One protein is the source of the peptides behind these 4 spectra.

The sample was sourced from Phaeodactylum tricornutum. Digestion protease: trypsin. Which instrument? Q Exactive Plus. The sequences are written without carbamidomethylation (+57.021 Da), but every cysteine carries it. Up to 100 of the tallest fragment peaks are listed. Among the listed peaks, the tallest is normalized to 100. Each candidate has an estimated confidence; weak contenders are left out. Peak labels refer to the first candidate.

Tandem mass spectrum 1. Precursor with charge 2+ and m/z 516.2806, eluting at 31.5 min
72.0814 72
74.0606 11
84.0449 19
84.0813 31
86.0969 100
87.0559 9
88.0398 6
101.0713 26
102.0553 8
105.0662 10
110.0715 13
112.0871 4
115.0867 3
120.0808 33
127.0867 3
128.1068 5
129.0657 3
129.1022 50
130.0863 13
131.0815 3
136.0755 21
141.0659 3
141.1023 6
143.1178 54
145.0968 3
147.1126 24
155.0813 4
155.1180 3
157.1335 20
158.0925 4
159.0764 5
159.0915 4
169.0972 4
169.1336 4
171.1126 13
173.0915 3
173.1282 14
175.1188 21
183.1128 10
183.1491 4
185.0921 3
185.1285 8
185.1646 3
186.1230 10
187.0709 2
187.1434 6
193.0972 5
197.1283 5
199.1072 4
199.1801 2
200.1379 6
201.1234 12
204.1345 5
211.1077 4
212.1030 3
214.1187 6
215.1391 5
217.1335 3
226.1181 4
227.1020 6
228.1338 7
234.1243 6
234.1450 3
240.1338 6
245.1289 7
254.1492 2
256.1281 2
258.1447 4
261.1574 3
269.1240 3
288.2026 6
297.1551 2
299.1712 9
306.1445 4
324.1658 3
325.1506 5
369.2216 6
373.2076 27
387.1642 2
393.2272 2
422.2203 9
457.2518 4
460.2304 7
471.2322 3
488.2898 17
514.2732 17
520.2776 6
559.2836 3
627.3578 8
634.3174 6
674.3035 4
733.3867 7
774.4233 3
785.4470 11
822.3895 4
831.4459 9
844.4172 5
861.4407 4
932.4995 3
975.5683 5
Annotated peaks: 147.11 [y1+ +K]; 373.21 [y3+ +PE]; 520.28 [y4+ +F]; 634.32 [y5+ +N]; 733.39 [y6+ +V]; 861.44 [y7+ +Q]; 171.11 [b2+ +AV]; 299.17 [b3+ +Q]; 129.10 [y1-H2O+]; 130.09 [y1-NH3+]; 258.14 [y2-H2O+]; 844.42 [y7-NH3+]; 422.22 [y7-H2O++]; 143.12 [a2+]; 72.08 [imm(V)]; 84.04 [imm(E-H2O)]; 84.08 [imm(K-NH3)]; 87.06 [imm(N)]; 101.07 [imm(Q)]; 102.06 [imm(E)]; 120.08 [imm(F)]
Plausible peptides:
1. AVQVNFPEK (near certain, 99%)

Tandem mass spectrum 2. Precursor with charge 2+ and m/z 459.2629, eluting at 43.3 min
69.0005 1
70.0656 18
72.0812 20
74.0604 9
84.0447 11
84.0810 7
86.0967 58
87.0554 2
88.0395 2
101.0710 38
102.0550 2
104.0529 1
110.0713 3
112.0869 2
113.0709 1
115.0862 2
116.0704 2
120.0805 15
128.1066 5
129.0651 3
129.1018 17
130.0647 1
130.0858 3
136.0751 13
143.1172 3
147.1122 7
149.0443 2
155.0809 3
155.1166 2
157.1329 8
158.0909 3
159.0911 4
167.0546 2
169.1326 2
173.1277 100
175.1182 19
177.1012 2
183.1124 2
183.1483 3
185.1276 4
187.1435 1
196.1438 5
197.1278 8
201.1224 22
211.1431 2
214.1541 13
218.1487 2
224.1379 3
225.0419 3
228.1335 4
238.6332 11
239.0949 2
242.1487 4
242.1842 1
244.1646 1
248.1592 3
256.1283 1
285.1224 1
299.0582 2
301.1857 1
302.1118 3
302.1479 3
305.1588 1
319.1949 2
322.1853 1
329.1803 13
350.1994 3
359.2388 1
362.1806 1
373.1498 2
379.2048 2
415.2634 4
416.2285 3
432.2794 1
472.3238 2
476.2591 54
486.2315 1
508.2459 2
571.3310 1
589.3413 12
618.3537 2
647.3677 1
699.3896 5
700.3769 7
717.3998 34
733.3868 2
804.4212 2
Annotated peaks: 175.12 [y1+ +R]; 322.19 [y2+ +F]; 379.20 [y3+ +G]; 476.26 [y4+ +P]; 238.63 [y4++]; 589.34 [y5+ +I]; 717.40 [y6+ +Q]; 201.12 [b2+ +TV]; 329.18 [b3+ +Q]; 158.09 [y1-NH3+]; 305.16 [y2-NH3+]; 362.18 [y3-NH3+]; 700.38 [y6-NH3+]; 183.11 [b2-H2O+]; 74.06 [a1+]; 173.13 [a2+]; 301.19 [a3+]; 155.08 [internal PG]; 183.15 [internal IP-CO]; 211.14 [internal IP]; 214.15 [internal QI-CO]; 228.13 [internal VQ]; 242.15 [internal QI]; 302.15 [internal PGF]; 70.07 [imm(P)]; 72.08 [imm(V)]; 84.04 [imm(Q-NH3)]; 86.10 [imm(L/I)]; 101.07 [imm(Q)]; 112.09 [imm(R-NH3)]; 120.08 [imm(F)]
Plausible peptides:
1. TVQIPGFR (near certain, 99%)

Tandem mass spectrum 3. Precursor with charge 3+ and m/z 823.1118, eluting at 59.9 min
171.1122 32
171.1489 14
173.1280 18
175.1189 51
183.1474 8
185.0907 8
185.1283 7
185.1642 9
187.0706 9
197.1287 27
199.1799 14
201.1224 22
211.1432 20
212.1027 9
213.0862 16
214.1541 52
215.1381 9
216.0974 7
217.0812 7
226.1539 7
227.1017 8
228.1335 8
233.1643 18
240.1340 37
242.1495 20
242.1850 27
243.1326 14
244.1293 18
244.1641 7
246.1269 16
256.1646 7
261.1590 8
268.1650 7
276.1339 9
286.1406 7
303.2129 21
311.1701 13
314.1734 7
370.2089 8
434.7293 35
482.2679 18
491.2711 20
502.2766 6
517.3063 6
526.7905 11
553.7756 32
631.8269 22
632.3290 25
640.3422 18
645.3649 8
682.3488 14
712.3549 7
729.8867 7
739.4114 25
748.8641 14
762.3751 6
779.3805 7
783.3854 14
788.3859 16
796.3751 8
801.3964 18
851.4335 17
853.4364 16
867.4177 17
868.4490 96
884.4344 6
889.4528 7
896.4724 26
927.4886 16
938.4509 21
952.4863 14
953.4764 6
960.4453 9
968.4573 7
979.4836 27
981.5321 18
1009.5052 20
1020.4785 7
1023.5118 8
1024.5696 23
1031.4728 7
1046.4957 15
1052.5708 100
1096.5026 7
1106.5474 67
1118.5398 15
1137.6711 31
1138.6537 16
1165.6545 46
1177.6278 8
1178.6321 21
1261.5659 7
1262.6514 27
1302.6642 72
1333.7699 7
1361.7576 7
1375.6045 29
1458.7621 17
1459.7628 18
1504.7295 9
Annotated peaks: 796.38 [y7+]; 867.42 [y8+ +A]; 938.45 [y9+ +A]; 1009.51 [y10+ +A]; 1106.55 [y11+ +P]; 553.78 [y11++]; 1302.66 [y13+ +PV]; 482.27 [b4+]; 640.34 [b6+ +SA]; 739.41 [b7+ +V]; 370.21 [b7++]; 868.45 [b8+ +E]; 434.73 [b8++]; 981.53 [b9+ +L]; 491.27 [b9++]; 1052.57 [b10+ +A]; 526.79 [b10++]; 1165.65 [b11+ +I]; 1361.76 [b13+ +PV]; 244.13 [y2-H2O+]; 175.12 [b3-H2O++]; 851.43 [b8-NH3+]; 1024.57 [a10+]; 240.13 [internal PAA]; 268.17 [internal VPA]; 311.17 [internal PAAA]
Plausible peptides:
1. RLPDSAVELAIPVPAAATQAAYDK (near certain, 99%)

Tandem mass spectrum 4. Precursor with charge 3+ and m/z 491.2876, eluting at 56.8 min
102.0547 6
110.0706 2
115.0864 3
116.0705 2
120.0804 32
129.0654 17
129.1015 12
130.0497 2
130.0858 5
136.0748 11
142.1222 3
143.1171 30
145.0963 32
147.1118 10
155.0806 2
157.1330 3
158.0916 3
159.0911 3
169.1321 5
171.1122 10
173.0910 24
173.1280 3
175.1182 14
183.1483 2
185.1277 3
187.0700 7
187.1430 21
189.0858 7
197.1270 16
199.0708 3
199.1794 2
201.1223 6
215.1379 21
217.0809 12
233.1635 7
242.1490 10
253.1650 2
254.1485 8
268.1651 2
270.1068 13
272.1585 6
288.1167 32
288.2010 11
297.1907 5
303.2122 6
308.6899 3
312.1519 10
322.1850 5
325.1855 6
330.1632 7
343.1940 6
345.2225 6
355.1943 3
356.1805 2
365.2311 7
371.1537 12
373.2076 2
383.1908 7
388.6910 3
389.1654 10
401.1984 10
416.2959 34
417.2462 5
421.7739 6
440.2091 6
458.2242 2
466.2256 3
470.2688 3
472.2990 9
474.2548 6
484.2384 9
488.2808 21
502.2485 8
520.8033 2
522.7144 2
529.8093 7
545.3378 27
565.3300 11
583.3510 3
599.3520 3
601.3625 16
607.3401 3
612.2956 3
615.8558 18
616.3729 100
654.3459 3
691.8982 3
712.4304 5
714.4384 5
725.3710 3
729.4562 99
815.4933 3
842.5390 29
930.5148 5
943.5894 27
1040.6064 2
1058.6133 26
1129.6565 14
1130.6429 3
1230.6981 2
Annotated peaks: 147.11 [y1+ +K]; 303.21 [y2+ +R]; 416.30 [y3+ +L]; 545.34 [y4+ +E]; 616.37 [y5+ +A]; 308.69 [y5++]; 729.46 [y6+ +L]; 365.23 [y6++]; 842.54 [y7+ +L]; 421.77 [y7++]; 943.59 [y8+ +T]; 472.30 [y8++]; 1058.61 [y9+ +D]; 529.81 [y9++]; 1129.66 [y10+ +A]; 565.33 [y10++]; 1230.70 [y11+ +T]; 615.86 [y11++]; 129.07 [b2+ +AG]; 242.15 [b3+ +L]; 343.19 [b4+ +T]; 129.10 [y1-H2O+]; 130.09 [y1-NH3+]; 599.35 [y5-NH3+]; 712.43 [y6-NH3+]; 1040.61 [y9-H2O+]; 520.80 [y9-H2O++]; 607.34 [y11-NH3++]; 691.90 [y13-H2O++]; 325.19 [b4-H2O+]; 612.30 [b7-H2O+]; 725.37 [b8-H2O+]; 143.12 [internal GL-CO]; 145.10 [internal TA-CO]; 155.08 [internal TA-H2O]; 157.13 [internal LA-CO]; 171.11 [internal GL]; 173.09 [internal TA]; 185.13 [internal LA]; 187.07 [internal AD]; 187.14 [internal LT-CO]; 189.09 [internal DT-CO]; 197.13 [internal LT-H2O]; 199.07 [internal DT-H2O]; 215.14 [internal LT]; 217.08 [internal DT]; 254.15 [internal GLT-H2O]; 270.11 [internal TAD-H2O]; 272.16 [internal GLT]; 288.12 [internal TAD]; 312.15 [internal DTL-H2O]; 330.16 [internal DTL]; 389.17 [internal TADT]; 401.20 [internal LTAD]; 470.27 [internal AELR]; 102.05 [imm(E)]
Plausible peptides:
1. AGLTADTLLAELRK (near certain, 99%)

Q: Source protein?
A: peptidylprolyl isomerase (PHATRDRAFT_bd1648, B7S404).

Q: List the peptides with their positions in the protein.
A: RLPDSAVELAIPVPAAATQAAYDK (54-77), TVQIPGFR (85-92), AVQVNFPEK (293-301), AGLTADTLLAELRK (339-352).

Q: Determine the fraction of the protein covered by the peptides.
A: 55 of 646 amino acid residues (9%).